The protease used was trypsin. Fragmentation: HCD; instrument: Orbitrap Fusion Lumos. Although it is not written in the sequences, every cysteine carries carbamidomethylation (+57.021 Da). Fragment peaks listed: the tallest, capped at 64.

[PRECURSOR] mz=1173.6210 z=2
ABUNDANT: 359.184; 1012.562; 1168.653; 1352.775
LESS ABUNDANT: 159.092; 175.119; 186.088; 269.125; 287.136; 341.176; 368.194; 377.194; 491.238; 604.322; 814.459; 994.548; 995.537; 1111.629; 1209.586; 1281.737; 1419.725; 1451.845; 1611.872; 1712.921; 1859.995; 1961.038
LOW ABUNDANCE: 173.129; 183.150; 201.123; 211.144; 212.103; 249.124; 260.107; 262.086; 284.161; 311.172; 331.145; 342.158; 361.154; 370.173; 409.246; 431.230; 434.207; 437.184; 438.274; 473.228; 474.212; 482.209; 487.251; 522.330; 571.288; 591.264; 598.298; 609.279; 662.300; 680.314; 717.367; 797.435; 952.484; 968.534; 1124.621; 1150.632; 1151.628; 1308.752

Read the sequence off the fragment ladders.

Since the precursor at m/z 1173.6210 has charge 2+, its neutral mass is 2345.227 Da.

y ladder from the C-terminus, baseline water + proton = 19.018:
y1 175.119: +156.101 = R
y(n) 377.194: +202.075 = a gap that may be A + M, or D + S (this step gives no order)
y(n) 491.238: +114.044 = N
y(n) 604.322: +113.084 = L/I
y(n) 814.459: +210.137 = a gap that may be L/I + P (this step gives no order)
y(n) 1012.562: +198.103 = a gap that may be P + T (this step gives no order)
y(n) 1111.629: +99.067 = V
y(n) 1168.653: +57.024 = G
y(n) 1281.737: +113.084 = L/I
y(n) 1352.775: +71.038 = A
y(n) 1451.845: +99.070 = V
y(n) 1611.872: +160.027 = C(+57.02)
y(n) 1712.921: +101.049 = T
y(n) 1859.995: +147.074 = F
y(n) 1961.038: +101.043 = T
From the last y ion to the intact peptide (MH+): 385.20 = unidentified residues

b-ion ladder, read starting at the N-terminus, from a single proton (1.007):
b2 186.088: +185.081 = a gap that may be A + N, or G + Q (this step gives no order)
b3 287.136: +101.048 = T
b5 487.251: +200.115 = a gap that may be L/I + S, or T + V (this step gives no order)

Across the two ladders, b 287.136 to the complement of y 1961.038: 99.07 = V

These singly charged ions give only part of the sequence: [gap 185.081]TVTFTCVALGV[gap 198.103][gap 210.137]LN[gap 202.075]R. L stands for leucine or isoleucine, which have the same mass.

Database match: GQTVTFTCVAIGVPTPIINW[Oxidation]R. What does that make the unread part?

185.081 Da is GQ, whose residues add up to 185.080.
198.103 Da is PT, whose residues add up to 198.100.
210.137 Da is PI, whose residues add up to 210.137.
202.075 Da is W[Oxidation], whose residues add up to 202.074.
Calculated mass 2345.220 Da; observed 2345.227 Da.

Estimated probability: 90%
Explained peaks:
159.092,imm. W
173.129,internal TV-CO
175.119,y(1)
183.150,internal PI-CO
186.088,b(2)
201.123,internal TV
211.144,internal PI
249.124,internal TF
260.107,internal CV
262.086,internal TC
269.125,b(3)-H2O
287.136,b(3)
331.145,internal CVA
359.184,y(2)-H2O
361.154,internal TCV
368.194,b(4)-H2O
377.194,y(2)
409.246,internal PTPI
438.274,internal PIIN
473.228,y(3)-H2O
474.212,y(3)-NH3
487.251,b(5)
491.238,y(3)
522.330,internal PTPII
604.322,y(4)
797.435,y(6)-NH3
814.459,y(6)
994.548,y(8)-H2O
995.537,y(8)-NH3
1012.562,y(8)
1111.629,y(9)
1150.632,y(10)-H2O
1151.628,y(10)-NH3
1168.653,y(10)
1281.737,y(11)
1352.775,y(12)
1451.845,y(13)
1611.872,y(14)
1712.921,y(15)
1859.995,y(16)
1961.038,y(17)